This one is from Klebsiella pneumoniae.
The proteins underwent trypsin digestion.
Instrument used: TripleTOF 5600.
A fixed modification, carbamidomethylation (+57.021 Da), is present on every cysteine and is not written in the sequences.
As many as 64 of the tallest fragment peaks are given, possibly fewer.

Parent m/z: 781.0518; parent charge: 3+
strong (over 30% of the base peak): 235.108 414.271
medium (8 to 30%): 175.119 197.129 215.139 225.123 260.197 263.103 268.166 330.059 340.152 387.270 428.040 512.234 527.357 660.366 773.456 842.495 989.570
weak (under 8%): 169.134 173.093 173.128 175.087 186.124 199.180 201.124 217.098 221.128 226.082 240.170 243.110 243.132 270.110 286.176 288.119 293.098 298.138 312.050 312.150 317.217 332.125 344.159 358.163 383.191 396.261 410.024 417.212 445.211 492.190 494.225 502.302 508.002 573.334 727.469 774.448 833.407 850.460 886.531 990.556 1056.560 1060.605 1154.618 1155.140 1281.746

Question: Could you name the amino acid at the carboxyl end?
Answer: Lysine (K).

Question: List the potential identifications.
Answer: EIDATCTFTNQAFDSLIPGLK (prob. 0.99)

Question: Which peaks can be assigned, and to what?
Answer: {"173.093": "internal-AT", "173.128": "internal-SL-CO", "201.124": "internal-SL", "215.139": "a2", "225.123": "b2-H2O", "235.108": "internal-FD-CO", "243.110": "internal-NQ", "243.132": "b2", "260.197": "y2", "263.103": "internal-FD", "268.166": "internal-IPG", "270.110": "internal-DAT-H2O", "288.119": "internal-DAT", "317.217": "y3", "340.152": "b3-H2O", "344.159": "internal-TNQ", "358.163": "b3", "396.261": "y4-H2O", "414.271": "y4", "512.234": "b5-H2O", "527.357": "y5", "727.469": "y7", "842.495": "y8", "989.570": "y9", "1060.605": "y10"}